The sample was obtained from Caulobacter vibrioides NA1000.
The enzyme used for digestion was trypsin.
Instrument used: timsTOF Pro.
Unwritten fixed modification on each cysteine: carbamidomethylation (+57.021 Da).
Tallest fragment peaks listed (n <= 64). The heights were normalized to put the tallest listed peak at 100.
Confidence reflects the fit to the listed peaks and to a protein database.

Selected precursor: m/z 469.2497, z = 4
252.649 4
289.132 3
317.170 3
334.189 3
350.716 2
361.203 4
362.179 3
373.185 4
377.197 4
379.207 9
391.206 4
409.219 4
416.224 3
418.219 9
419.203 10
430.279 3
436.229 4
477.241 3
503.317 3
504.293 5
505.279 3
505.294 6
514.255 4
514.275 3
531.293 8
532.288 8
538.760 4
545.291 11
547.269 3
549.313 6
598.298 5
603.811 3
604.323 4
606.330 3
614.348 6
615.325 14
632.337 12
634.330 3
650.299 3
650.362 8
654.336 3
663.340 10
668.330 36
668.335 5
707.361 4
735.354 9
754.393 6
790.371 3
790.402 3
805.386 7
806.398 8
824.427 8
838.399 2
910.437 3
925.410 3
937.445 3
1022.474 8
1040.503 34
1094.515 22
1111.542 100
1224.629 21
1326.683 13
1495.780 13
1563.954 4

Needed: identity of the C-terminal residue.
Arginine, R.

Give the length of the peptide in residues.
Residues: 17.

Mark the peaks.
y3 +AMR (377.197), y4 +H (514.255), y6 +PG (668.330), y7 +R (824.427), y8^2 +E (477.241), y9 +S (1040.503), y10 +A (1111.542), y11 +I (1224.629), y12^2 +T (663.340), y14 +GL (1495.780), b3 +QLH (379.207), b4 +G (436.229), b5 +L (549.313), b6 +T (650.362), y2-NH3 (289.132), y10-NH3 (1094.515), y10-H2O^2 (547.269), y11-H2O^2 (603.811), y12-H2O^2 (654.336), b3-NH3 (362.179), b4-H2O (418.219), b4-NH3 (419.203), b5-NH3 (532.288), b6-NH3^2 (317.170), SER internal (373.185), HGLT internal (409.219)

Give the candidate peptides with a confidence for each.
* QLHGLTIASERPGHAMR (confidence 0.99)

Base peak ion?
That peak, m/z 1111.542, is y10: the last 10 residues (ASERPGHAMR), charge 1+.

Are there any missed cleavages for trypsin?
No site was missed.

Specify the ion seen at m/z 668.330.
m/z 668.330 corresponds to y6, i.e. the last 6 residues (PGHAMR), charge 1+.

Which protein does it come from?
aldehyde dehydrogenase (NAD(+)) (CCNA_01274, A0A0H3C7Q9), residues 127 to 143.